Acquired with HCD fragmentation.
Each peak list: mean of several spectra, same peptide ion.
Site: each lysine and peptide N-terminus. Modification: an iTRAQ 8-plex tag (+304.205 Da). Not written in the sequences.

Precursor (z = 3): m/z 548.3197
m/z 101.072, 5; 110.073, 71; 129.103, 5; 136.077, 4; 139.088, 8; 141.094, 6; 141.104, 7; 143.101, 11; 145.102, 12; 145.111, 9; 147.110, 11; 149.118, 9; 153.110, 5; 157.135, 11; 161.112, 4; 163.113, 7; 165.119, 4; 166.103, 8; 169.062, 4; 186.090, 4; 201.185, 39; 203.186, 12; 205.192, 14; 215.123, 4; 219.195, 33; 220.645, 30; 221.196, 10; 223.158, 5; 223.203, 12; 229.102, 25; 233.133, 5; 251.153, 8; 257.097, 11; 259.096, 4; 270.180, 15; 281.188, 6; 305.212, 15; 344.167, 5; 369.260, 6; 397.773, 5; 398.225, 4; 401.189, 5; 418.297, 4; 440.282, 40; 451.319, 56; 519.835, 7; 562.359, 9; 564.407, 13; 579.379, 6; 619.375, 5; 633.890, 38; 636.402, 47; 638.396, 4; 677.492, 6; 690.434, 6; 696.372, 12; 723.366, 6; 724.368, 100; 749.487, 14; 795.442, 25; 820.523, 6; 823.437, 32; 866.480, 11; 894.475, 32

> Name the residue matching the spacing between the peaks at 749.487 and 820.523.
The step is 71.036; alanine (A) has residue mass 71.037 and matches it.

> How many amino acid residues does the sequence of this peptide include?
Residue count: 9.

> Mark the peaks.
101.07  Imm-Q
136.08  Imm-Y
305.21  intact tag
451.32  y1
562.36  y2-NH3
579.38  y2
619.38  y3-NH3
636.40  y3
696.37  a3
724.37  b3
749.49  y4
795.44  a4
820.52  y5
823.44  b4
866.48  a5
894.48  b5

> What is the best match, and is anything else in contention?
1. C[Pyro-carbamidomethyl]IYVAIGQK: almost certain